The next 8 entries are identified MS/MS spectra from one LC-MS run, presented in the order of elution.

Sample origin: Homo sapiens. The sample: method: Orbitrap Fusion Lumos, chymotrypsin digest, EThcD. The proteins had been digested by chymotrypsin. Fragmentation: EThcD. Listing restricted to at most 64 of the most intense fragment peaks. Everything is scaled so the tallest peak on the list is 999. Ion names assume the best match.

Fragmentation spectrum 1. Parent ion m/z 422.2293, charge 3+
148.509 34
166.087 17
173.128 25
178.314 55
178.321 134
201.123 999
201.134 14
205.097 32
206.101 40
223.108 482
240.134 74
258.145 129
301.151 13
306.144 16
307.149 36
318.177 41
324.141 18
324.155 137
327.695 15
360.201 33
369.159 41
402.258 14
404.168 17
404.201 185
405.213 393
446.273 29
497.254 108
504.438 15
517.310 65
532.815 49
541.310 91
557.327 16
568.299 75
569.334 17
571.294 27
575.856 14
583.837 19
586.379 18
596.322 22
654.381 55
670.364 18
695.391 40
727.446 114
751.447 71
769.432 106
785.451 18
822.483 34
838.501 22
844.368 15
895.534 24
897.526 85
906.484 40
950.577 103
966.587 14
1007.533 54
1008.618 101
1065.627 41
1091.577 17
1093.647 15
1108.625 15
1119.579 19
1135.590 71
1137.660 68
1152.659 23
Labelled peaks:
* 785.45 = y7
* 360.20 = z3 +TQK
* 571.29 = z5 +NP
* 670.36 = z6 +V
* 769.43 = z7 +V
* 897.53 = z8 +K
* 369.16 = c3 +FM[Oxidation]G
* 497.25 = c4 +K
* 596.32 = c5 +V
* 695.39 = c6 +V
* 906.48 = c8 +NP
* 1007.53 = c9 +T
* 1135.59 = c10 +Q
* 568.30 = c10²⁺
* 258.15 = y2-NH3
* 895.53 = y8-H2O
* 324.14 = a3
Peptide call: FM[Oxidation]GKVVNPTQK
Match confidence: very high
Modifications: oxidation on M2
Calculated monoisotopic mass: 1263.6645 Da
Backbone bonds with an ion: 7 of 10
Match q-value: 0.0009
From protein: Alpha-1-antitrypsin (SERPINA1, P01009)
Stretches of unproven order: F1-G3, N7-P8

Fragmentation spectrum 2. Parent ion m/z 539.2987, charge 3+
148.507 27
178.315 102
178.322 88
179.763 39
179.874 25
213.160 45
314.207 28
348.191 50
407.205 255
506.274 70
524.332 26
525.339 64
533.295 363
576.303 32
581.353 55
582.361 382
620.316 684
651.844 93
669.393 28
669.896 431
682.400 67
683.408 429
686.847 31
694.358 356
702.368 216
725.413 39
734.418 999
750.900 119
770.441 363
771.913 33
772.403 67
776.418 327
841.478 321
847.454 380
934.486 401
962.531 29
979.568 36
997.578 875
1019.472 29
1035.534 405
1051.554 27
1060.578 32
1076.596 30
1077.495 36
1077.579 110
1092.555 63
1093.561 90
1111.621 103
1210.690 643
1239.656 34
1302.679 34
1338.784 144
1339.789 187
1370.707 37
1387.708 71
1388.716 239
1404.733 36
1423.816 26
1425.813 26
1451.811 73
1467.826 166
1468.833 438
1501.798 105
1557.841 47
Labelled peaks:
* 1051.55 = y9
* 1302.68 = y12 +PPG
* 651.84 = y12²⁺
* 702.37 = y13²⁺ +T
* 407.21 = z3 +KEF
* 506.27 = z4 +V
* 620.32 = z5 +N
* 776.42 = z6 +R
* 847.45 = z7 +A
* 934.49 = z8 +S
* 1035.53 = z9 +T
* 1092.56 = z10 +G
* 1387.71 = z13 +TPP
* 694.36 = z13²⁺
* 750.90 = z14²⁺ +L
* 213.16 = b2 +VL
* 314.21 = b3 +T
* 525.34 = c5
* 582.36 = c6 +G
* 683.41 = c7 +T
* 770.44 = c8 +S
* 841.48 = c9 +A
* 997.58 = c10 +R
* 1111.62 = c11 +N
* 1210.69 = c12 +V
* 1338.78 = c13 +K
* 669.90 = c13²⁺
* 1467.83 = c14 +E
* 734.42 = c14²⁺
* 1093.56 = z10+H
* 1388.72 = z13+H
* 1501.80 = z14+H
* 524.33 = c5-H
* 581.35 = c6-H
* 682.40 = c7-H
* 533.30 = parent-H2O³⁺
* 1339.79 = c13 iso1
Peptide call: VLTPPGTSARNVKEF
Match confidence: very high
Modifications: none
Calculated monoisotopic mass: 1614.8730 Da
Backbone bonds with an ion: 13 of 14
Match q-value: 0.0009
From protein: IgGFc-binding protein (FCGBP, Q9Y6R7)
Stretches of unproven order: none

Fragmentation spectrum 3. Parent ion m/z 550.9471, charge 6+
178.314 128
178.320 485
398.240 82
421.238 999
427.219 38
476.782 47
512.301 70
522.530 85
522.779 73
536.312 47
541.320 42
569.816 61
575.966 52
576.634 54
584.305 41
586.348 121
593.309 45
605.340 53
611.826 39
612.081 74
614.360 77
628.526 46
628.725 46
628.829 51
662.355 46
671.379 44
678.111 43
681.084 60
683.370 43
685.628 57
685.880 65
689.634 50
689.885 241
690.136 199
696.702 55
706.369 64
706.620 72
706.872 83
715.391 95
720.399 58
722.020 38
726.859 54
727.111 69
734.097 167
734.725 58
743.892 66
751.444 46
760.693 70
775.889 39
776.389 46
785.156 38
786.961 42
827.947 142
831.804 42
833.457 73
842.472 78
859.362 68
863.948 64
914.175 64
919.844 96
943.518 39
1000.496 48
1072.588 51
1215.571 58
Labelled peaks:
* 859.36 = z6
* 1215.57 = z9 +EVK
* 722.02 = z18³⁺
* 398.24 = c4
* 584.31 = c6 +EG
* 683.37 = c7 +V
* 476.78 = c9²⁺ +RL
* 512.30 = c10²⁺ +A
* 569.82 = c11²⁺ +D
* 726.86 = b15-NH3²⁺
Peptide call: SPVPEGVRLADGPGHC[Carbamidomethyl]KGRVEVKHQNQWY
Match confidence: high
Modifications: carbamidomethylation on C16
Calculated monoisotopic mass: 3299.6370 Da
Backbone bonds with an ion: 8 of 28
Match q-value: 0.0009
From protein: CD5 antigen-like (CD5L, O43866)
Stretches of unproven order: S1-P4, E5-G6, R8-L9, G12-V20, E21-K23, H24-Y29

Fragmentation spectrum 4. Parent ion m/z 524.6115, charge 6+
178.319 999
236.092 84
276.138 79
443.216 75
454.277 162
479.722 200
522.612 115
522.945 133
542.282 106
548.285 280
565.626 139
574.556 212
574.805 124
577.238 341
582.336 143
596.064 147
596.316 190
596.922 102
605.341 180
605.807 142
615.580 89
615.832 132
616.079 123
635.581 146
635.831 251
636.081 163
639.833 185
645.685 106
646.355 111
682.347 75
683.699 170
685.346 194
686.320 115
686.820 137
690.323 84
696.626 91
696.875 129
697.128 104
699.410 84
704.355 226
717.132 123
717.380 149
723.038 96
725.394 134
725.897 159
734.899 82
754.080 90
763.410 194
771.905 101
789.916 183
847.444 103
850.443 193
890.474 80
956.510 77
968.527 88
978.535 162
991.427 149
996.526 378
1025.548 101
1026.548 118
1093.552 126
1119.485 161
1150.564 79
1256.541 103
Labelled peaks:
* 605.34 = z5
* 763.41 = z7 +TG
* 850.44 = z8 +S
* 978.54 = z9 +K
* 725.39 = z13²⁺
* 789.92 = z14²⁺ +E
* 645.69 = z17³⁺ +RVT
* 683.70 = z18³⁺ +N
* 548.29 = c5
* 685.35 = c6 +H
* 443.22 = c8²⁺ +EA
* 522.61 = c14³⁺
* 565.63 = c15³⁺ +E
* 596.32 = y11-NH3²⁺
* 522.95 = c14³⁺ iso1
* 725.90 = z13²⁺ iso1
Peptide call: TC[Carbamidomethyl]VVAHEALPNRVTERTVDKSTGKPTLY
Match confidence: high
Modifications: carbamidomethylation on C2
Calculated monoisotopic mass: 3141.6241 Da
Backbone bonds with an ion: 11 of 27
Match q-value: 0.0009
From protein: Immunoglobulin mu heavy chain (P0DOX6)
Stretches of unproven order: T1-A5, E7-A8, L9-P10, R12-T14, R16-D19, T22-G23, K24-Y28

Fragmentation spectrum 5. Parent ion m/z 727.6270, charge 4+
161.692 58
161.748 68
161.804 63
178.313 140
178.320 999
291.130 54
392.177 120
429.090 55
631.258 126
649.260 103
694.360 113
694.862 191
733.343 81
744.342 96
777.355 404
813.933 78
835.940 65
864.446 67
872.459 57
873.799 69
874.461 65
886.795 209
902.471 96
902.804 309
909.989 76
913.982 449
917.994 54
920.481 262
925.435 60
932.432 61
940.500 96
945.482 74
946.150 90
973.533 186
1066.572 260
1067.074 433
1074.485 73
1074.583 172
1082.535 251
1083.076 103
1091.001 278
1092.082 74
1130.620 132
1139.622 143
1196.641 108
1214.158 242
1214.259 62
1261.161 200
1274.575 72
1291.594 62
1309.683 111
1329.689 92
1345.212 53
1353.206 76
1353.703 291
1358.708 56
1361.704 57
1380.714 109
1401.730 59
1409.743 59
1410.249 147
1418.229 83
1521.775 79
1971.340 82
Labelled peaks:
* 1353.70 = y12
* 631.26 = z5
* 744.34 = z6 +L
* 1082.54 = z9 +QPI
* 1521.78 = z14
* 973.53 = z18²⁺
* 1066.57 = z19²⁺ +W
* 1130.62 = z20²⁺ +K
* 1309.68 = z23²⁺ +TC[Carbamidomethyl]P
* 1353.21 = z24²⁺ +S
* 902.47 = z24³⁺
* 291.13 = c3 +EGS
* 392.18 = c4 +T
* 649.26 = c6 +C[Carbamidomethyl]P
* 777.36 = c7 +K
* 694.36 = c12²⁺
* 835.94 = c15²⁺ +SPV
* 864.45 = c16²⁺ +G
* 913.98 = c17²⁺ +V
* 1083.08 = c20²⁺ +QPI
* 1139.62 = c21²⁺ +L
* 1196.64 = c22²⁺ +N
* 1261.16 = c23²⁺ +E
* 1329.69 = c24²⁺ +H
* 886.80 = c24³⁺
* 920.48 = c25³⁺ +T
* 1380.71 = y25-H2O²⁺
* 694.86 = c12²⁺ iso1
* 1067.07 = z19²⁺ iso1
Peptide call: EGSTC[Carbamidomethyl]PKWKAPKSPVGVQPILNEHTF
Match confidence: very high
Modifications: carbamidomethylation on C5
Calculated monoisotopic mass: 2906.4749 Da
Backbone bonds with an ion: 17 of 25
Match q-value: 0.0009
From protein: Haptoglobin-related protein (HPR, P00739)
Stretches of unproven order: E1-G2, C5-P6, K9-K12, S13-P14, Q18-I20

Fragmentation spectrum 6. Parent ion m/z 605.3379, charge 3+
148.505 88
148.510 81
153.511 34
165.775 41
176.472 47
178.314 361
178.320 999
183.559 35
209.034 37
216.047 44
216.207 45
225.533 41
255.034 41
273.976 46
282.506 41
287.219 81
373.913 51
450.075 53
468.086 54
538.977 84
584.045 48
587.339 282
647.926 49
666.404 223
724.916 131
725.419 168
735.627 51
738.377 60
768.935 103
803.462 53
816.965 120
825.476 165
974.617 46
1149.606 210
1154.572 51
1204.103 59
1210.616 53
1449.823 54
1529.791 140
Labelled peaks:
* 738.38 = y6
* 1149.61 = z10
* 816.97 = b15²⁺
* 287.22 = c2 +IR
* 666.40 = c6
* 1449.82 = c13
* 725.42 = c13²⁺
* 768.94 = c14²⁺ +S
* 825.48 = c15²⁺ +I
* 1529.79 = z14+H
Peptide call: IRQPPGKGLEWIGSIY
Match confidence: high
Modifications: none
Calculated monoisotopic mass: 1812.9887 Da
Backbone bonds with an ion: 6 of 15
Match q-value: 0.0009
Stretches of unproven order: I1-R2, Q3-G6, K7-E10, W11-G13

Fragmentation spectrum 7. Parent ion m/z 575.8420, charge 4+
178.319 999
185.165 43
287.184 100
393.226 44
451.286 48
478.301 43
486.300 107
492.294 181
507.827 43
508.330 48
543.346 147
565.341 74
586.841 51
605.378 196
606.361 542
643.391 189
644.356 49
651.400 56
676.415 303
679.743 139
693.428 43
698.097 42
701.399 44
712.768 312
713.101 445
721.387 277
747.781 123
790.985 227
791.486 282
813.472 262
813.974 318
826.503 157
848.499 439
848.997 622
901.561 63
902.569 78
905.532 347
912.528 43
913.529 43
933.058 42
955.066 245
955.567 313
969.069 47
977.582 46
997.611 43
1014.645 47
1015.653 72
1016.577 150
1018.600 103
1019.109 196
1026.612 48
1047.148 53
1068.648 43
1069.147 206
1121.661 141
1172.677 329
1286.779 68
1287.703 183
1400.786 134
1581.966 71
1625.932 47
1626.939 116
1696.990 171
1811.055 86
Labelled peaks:
* 651.40 = y11²⁺
* 1026.61 = y18²⁺
* 393.23 = z3 +KVY
* 492.29 = z4 +V
* 605.38 = z5 +I
* 676.42 = z6 +A
* 901.56 = z8 +KP
* 451.29 = z8²⁺
* 1014.65 = z9 +L
* 507.83 = z9²⁺
* 565.34 = z10²⁺ +D
* 643.39 = z11²⁺ +R
* 790.99 = z14²⁺ +VPV
* 848.50 = z15²⁺ +D
* 912.53 = z16²⁺ +Q
* 969.07 = z17²⁺ +L
* 1018.60 = z18²⁺ +V
* 478.30 = c4
* 606.36 = c5 +Q
* 721.39 = c6 +D
* 1016.58 = c9 +VPV
* 1172.68 = c10 +R
* 586.84 = c10²⁺
* 1287.70 = c11 +D
* 644.36 = c11²⁺
* 1400.79 = c12 +L
* 1625.93 = c14 +KP
* 813.47 = c14²⁺
* 849.00 = c15²⁺ +A
* 905.53 = c16²⁺ +I
* 955.07 = c17²⁺ +V
* 1019.11 = c18²⁺ +K
* 679.74 = c18³⁺
* 1068.65 = c19²⁺ +V
* 712.77 = c19³⁺
* 902.57 = z8+H
* 1015.65 = z9+H
* 1286.78 = z11+H
* 1581.97 = z14+H
* 1696.99 = z15+H
* 508.33 = z9²⁺ iso1
* 713.10 = c19³⁺ iso1
* 791.49 = z14²⁺ iso1
* 813.97 = c14²⁺ iso1
* 955.57 = c17²⁺ iso1
Peptide call: FTVLQDVPVRDLKPAIVKVY
Match confidence: very high
Modifications: none
Calculated monoisotopic mass: 2299.3304 Da
Backbone bonds with an ion: 15 of 19
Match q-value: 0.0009
From protein: Alpha-2-macroglobulin (A2M, P01023)
Stretches of unproven order: F1-T2, V7-V9, K13-P14

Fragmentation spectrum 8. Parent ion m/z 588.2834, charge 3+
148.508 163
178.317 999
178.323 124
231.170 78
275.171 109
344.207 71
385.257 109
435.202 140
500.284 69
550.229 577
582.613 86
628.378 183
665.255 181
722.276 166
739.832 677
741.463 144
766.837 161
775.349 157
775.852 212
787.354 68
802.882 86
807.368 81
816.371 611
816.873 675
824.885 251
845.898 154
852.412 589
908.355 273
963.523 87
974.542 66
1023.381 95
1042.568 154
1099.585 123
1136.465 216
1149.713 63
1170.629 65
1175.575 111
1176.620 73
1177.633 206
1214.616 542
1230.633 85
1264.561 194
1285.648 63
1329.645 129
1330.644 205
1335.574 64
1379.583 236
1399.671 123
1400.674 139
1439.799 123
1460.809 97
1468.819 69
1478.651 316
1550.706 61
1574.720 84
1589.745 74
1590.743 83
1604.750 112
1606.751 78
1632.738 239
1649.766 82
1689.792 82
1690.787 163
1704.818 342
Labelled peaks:
* 231.17 = y2 +VL
* 1230.63 = y11
* 1604.75 = y14 +VC[Carbamidomethyl]D
* 802.88 = y14²⁺
* 385.26 = z4
* 500.28 = z5 +D
* 628.38 = z6 +K
* 741.46 = z7 +I
* 1042.57 = z9 +WD
* 1099.59 = z10 +G
* 1214.62 = z11 +D
* 1329.65 = z12 +D
* 1689.79 = z15 +TVC[Carbamidomethyl]
* 766.84 = b14²⁺
* 816.37 = b15²⁺ +V
* 275.17 = c3 +GTV
* 435.20 = c4 +C[Carbamidomethyl]
* 550.23 = c5 +D
* 665.26 = c6 +D
* 722.28 = c7 +G
* 908.36 = c8 +W
* 1023.38 = c9 +D
* 1136.47 = c10 +I
* 1264.56 = c11 +K
* 1379.58 = c12 +D
* 1478.65 = c13 +V
* 739.83 = c13²⁺
* 775.35 = c14²⁺ +A
* 824.89 = c15²⁺ +V
* 1330.64 = z12+H
* 1589.75 = z14+H
* 1690.79 = z15+H
* 807.37 = b15-H2O²⁺
* 775.85 = c14²⁺ iso1
* 816.87 = b15²⁺ iso1
* 1590.74 = z14+H iso1
Peptide call: GTVC[Carbamidomethyl]DDGWDIKDVAVL
Match confidence: very high
Modifications: carbamidomethylation on C4
Calculated monoisotopic mass: 1761.8244 Da
Backbone bonds with an ion: 15 of 15
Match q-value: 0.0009
From protein: CD5 antigen-like (CD5L, O43866)
Stretches of unproven order: none